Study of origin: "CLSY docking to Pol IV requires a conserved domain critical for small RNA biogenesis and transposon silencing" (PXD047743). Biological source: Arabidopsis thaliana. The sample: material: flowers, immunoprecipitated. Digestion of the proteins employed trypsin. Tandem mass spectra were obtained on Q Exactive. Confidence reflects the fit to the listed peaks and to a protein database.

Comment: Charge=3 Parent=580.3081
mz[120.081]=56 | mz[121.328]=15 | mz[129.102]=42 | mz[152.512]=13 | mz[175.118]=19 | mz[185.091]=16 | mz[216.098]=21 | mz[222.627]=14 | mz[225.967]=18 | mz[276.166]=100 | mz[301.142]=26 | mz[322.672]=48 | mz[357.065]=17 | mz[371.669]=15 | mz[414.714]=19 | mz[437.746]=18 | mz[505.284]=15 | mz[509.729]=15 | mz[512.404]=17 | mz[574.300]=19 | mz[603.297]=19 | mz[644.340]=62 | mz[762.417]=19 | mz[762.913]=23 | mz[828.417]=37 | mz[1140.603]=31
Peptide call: SQGPTKPSKPSPGVDTR, probability 90%
Molecular formula: C73H123N23O26 | Monoisotopic mass: 1737.9010 Da | Precursor mass error: +0.9 ppm | Backbone bonds with an ion: 6 of 16 | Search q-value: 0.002 | Precursor neutral mass: 1737.902 Da | Peptide ends: one end was not made by the enzyme
Labelled peaks: 175.118 y1, 185.091 internal PS, 216.098 b2, 276.166 y2, 322.672 y6^2, 414.714 y8^2, 574.300 precursor-H2O^3, 644.340 y6, 762.417 y15^2, 762.913 y15^2 iso1, 828.417 y8, 1140.603 y11